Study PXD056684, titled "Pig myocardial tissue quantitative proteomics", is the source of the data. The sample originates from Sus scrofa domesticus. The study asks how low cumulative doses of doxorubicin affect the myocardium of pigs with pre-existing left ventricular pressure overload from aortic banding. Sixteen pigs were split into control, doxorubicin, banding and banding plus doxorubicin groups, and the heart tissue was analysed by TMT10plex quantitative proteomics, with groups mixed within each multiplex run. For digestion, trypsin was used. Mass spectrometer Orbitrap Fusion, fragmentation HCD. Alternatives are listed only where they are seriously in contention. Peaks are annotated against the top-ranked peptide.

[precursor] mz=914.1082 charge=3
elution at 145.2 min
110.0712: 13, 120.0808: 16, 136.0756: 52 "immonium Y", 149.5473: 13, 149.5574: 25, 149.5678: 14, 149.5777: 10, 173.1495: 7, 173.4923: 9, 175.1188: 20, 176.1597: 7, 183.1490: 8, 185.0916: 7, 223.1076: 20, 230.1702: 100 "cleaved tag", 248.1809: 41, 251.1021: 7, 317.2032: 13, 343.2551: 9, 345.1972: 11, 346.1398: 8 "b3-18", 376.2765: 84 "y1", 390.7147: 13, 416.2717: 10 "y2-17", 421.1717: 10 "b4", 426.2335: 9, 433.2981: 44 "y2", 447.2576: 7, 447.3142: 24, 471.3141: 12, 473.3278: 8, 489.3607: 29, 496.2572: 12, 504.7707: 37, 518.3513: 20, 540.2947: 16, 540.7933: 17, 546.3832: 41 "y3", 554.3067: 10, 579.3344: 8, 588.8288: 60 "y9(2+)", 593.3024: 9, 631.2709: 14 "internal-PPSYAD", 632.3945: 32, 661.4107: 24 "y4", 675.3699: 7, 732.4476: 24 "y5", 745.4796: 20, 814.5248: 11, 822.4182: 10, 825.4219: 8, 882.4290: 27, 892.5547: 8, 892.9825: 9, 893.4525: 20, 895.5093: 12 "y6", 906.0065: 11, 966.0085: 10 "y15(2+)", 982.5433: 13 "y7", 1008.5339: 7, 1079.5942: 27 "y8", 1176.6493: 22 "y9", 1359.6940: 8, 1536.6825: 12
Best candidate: [Acetyl]-ASYGQTC[Carbamidomethyl]PRPMC[Carbamidomethyl]IPPSYADLGK[TMT6plex]
Assignment confidence: confident, 99%
Mods: acetylation on the N-terminus, carbamidomethylation on C7, carbamidomethylation on C12 and a TMT 6/10/11-plex tag on K22
Chemical formula: C116[13C]4H187N30[15N]O36S3
Calculated monoisotopic mass: 2739.3022 Da
Precursor error: +0.2 ppm
Explained intensity: 45%
Stretches of unproven order: A1-G4, Q5-C7, P8-I13